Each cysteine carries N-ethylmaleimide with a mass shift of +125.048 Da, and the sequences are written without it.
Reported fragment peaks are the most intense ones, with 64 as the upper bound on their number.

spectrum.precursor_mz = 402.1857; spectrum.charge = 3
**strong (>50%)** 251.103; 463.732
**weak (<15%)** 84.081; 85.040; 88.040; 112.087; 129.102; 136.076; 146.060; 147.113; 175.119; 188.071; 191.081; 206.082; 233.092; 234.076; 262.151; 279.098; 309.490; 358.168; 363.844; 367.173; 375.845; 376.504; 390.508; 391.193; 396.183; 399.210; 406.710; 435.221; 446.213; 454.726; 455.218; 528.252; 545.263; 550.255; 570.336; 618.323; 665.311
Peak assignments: 175.119 (y1) | 262.151 (y2) | 391.193 (y3) | 528.252 (y4) | 406.710 (y6^2) | 435.221 (y7^2) | 463.732 (y8^2) | 309.490 (y8^3) | 545.263 (y9^2) | 363.844 (y9^3) | 279.098 (b2) | 454.726 (y8-H2O^2) | 455.218 (y8-NH3^2) | 88.040 (a1) | 251.103 (a2) | 396.183 (parent-H2O^3) | 399.210 (GGQR internal) | 112.087 (immonium R-NH3) | 136.076 (immonium Y)
Rank 1: DYGGQRHESR
P(correct): 0.99
Alternative assignments: none
Elemental formula: C48H73N19O18
Precursor error: -2.3 ppm
Matched intensity: 84%

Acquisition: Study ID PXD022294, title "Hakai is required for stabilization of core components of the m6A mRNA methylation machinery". Organism of origin: Drosophila melanogaster. Sample details: strain: S2R+; material: cells; genotype: control knockdown (lacZ dsRNA). The protease here was trypsin. Recorded with HCD fragmentation (instrument: Q Exactive Plus).